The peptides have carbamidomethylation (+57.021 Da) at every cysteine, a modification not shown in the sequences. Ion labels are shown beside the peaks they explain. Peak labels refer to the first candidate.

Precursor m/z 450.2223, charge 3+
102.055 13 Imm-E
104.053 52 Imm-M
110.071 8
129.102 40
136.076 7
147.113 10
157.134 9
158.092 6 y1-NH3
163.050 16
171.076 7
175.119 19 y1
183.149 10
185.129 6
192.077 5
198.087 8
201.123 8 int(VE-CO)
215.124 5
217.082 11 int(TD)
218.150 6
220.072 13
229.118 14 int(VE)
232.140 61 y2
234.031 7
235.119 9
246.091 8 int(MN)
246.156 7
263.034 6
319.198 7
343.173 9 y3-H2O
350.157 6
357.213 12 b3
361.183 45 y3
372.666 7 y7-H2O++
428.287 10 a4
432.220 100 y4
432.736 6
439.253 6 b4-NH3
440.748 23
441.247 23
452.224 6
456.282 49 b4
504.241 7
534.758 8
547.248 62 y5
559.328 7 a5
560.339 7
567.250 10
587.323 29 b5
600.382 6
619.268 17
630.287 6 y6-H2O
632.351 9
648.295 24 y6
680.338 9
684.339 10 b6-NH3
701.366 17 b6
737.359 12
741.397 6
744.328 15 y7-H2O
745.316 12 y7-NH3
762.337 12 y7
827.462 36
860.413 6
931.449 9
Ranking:
1. KVEVMNTDAEGR (99%)
Modified residues: none | Calculated monoisotopic mass: 1347.6453 Da | Precursor mass error: -0.1 ppm | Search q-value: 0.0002 | Precursor neutral mass: 1347.645 Da
Looks chimeric with: IAPHAAAVDEEAR (3+), giving 185.13 [b2], 246.16 [y2], 504.24 [y4], 619.27 [y5], 632.35 [b7], 860.41 [y8], 931.45 [y9]

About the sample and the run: Digest: trypsin. The instrument in this experiment was Orbitrap Exploris 480; ions were fragmented by HCD.